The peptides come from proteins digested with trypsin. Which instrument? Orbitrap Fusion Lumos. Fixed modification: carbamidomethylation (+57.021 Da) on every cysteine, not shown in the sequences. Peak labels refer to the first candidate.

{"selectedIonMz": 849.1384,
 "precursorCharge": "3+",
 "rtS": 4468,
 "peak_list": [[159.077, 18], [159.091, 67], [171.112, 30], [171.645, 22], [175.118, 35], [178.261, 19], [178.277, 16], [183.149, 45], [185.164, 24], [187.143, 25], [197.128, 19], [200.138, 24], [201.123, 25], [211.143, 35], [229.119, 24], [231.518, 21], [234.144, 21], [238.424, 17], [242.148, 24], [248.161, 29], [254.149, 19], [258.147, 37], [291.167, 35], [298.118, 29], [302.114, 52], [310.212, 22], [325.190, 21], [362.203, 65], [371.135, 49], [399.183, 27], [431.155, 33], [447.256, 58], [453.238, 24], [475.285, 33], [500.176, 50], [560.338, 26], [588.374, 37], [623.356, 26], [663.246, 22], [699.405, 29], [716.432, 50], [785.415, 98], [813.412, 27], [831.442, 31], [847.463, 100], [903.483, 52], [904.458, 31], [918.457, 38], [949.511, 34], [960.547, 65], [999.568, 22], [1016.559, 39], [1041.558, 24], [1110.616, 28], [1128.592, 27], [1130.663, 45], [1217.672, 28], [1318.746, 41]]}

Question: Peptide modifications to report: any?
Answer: Yes. Modification entry: oxidation on M4.

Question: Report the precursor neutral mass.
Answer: From (m/z − 1.00728) × 3 we get 2544.393 Da.

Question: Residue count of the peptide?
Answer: A total of 25 residues.

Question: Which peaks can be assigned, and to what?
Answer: 234.144 -> y2; 291.167 -> y3; 362.203 -> y4; 475.285 -> y5; 588.374 -> y6; 716.432 -> y7; 847.463 -> y8; 960.547 -> y9; 1130.663 -> y11; 1217.672 -> y12; 1318.746 -> y13; 999.568 -> y20(2+); 159.077 -> b2; 831.442 -> b8; 918.457 -> b9; 1128.592 -> b11; 699.405 -> y7-NH3; 254.149 -> b3-H2O; 813.412 -> b8-H2O; 242.148 -> int. LAG; 310.212 -> int. PIV

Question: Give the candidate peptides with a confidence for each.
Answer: GTLM(ox)ELGISPIVTSGLIMQLLAGSK
Confidence: near certain